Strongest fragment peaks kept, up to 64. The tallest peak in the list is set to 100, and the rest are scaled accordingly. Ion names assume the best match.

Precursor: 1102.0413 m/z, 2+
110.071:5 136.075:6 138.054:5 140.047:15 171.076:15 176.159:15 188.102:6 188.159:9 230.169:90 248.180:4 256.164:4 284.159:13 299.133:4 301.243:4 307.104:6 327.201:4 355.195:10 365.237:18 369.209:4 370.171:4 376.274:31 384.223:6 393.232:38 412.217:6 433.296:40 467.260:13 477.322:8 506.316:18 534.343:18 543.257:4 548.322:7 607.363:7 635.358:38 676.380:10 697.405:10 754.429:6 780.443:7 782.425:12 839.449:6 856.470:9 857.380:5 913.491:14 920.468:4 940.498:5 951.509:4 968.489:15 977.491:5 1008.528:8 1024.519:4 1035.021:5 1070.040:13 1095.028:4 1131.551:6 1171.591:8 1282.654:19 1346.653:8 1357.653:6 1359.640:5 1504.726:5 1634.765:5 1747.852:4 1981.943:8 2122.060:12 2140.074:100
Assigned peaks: 230.17 [tag ion] | 393.23 [b1] | 635.36 [b3] | 376.27 [y1] | 534.34 [y3] | 506.32 [b2] | 365.24 [a1] | 968.49 [b6] | 1070.04 [parent-CH4SO(2+)] | 782.43 [b4] | 697.41 [y4] | 477.32 [y2] | 1008.53 [y8-CH4SO] | 1171.59 [y9-CH4SO] | 607.36 [a3] | 780.44 [y5-CH4SO] | 839.45 [b5] | 754.43 [a4] | 1131.55 [b7] | 136.08 [Imm-Y] | 1357.65 [y11-CH4SO] | 1504.73 [y12-CH4SO] | 940.50 [a6] | 1359.64 [b10] | 951.51 [y7-CH4SO]
Match: (tmt)-YLEFGEYGGNM(ox)YGTK(tmt)
Reliability: very strong
Error: -1.3 ppm; Explained intensity: 48%; Backbone bonds with an ion: 12 of 14; Measured neutral mass: 2202.068 Da

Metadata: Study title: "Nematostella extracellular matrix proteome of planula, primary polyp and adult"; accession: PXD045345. The sample analysed here came from Nematostella vectensis. Conditions of this sample: material: decellularized mesoglea (extracellular matrix). The protein sample was treated with trypsin for digestion. MS used: Q Exactive.